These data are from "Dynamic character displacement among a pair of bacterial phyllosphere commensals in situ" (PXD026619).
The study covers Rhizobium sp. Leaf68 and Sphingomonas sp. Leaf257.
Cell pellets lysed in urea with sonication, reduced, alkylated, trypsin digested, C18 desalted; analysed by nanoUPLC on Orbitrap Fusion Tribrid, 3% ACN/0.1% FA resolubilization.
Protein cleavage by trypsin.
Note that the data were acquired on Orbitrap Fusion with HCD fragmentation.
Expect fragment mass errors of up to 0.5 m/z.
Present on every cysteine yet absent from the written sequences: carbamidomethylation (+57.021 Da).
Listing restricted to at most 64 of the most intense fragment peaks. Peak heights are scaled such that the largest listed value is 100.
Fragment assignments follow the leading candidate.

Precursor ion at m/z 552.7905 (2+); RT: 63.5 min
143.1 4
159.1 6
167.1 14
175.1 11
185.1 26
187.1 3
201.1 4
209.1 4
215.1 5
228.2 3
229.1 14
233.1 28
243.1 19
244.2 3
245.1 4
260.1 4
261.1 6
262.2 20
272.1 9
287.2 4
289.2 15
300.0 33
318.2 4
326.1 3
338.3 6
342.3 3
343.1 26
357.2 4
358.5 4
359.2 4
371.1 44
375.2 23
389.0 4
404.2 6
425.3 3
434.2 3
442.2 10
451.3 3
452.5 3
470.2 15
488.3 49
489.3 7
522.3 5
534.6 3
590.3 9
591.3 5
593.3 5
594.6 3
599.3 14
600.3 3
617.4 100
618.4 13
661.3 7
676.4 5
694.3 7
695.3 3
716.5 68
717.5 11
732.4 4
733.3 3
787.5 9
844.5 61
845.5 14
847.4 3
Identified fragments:
- y1, 175.1
- a2, 233.1
- b2-18, 243.1
- y2-17, 245.1
- b2, 261.1
- y2, 262.2
- b3-18, 300.0
- b3, 318.2
- y3-18, 357.2
- b4-18, 371.1
- y3, 375.2
- b5-18, 470.2
- y4, 488.3
- y4 M+1, 489.3
- y5-18 or b6-18, 599.3
- y5, 617.4
- y5 M+1, 618.4
- y6, 716.5
- y6 M+1, 717.5
- y7, 787.5
- y8, 844.5
- y8 M+1, 845.5
Sequences that fit:
1. EMGAVELLSR (very strong)
PTMs: none; Theoretical neutral mass: 1103.5645 Da; Matched intensity: 68%; Bonds covered: 8 of 9; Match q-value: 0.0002; Precursor neutral mass: 1103.566 Da